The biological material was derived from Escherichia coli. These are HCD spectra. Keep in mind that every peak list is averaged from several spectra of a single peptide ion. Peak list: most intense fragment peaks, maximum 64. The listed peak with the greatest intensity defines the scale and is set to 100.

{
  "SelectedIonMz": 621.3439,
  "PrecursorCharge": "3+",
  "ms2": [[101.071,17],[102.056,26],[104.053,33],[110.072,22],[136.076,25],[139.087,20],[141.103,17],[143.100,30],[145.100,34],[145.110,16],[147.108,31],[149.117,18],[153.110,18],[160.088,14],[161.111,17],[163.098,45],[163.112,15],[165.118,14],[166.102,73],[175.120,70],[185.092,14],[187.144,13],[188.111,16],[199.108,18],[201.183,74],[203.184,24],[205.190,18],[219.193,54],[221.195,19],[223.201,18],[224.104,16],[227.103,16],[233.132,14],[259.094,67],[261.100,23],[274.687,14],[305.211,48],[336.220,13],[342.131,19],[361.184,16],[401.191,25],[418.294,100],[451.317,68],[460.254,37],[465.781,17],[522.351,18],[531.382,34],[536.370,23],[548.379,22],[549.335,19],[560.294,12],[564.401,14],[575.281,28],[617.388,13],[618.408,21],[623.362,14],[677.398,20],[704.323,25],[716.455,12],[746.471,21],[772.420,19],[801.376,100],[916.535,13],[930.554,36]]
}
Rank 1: [iTRAQ8plex]-LISAGTTLPEDVADR
How sure: 0.99
Chemical formula: C73[13C]7H136N21[15N]O28 | Source protein: Holliday junction branch migration complex subunit RuvB (ruvB, P0A812) | Position in protein: 7-21 | Organism: Escherichia coli | Order not fixed by the main ion series: S3-G5, T6-L8, A13-D14
Matched peaks:
b1 418.294
y7 801.376
y1 175.120
cleaved tag 305.211
y4 460.254
b7-H2O 930.554
b2 531.382
y5 575.281
E immonium 102.056
y7^2 401.191
y6 704.323
b5 746.471
internal PED 342.131
y3 361.184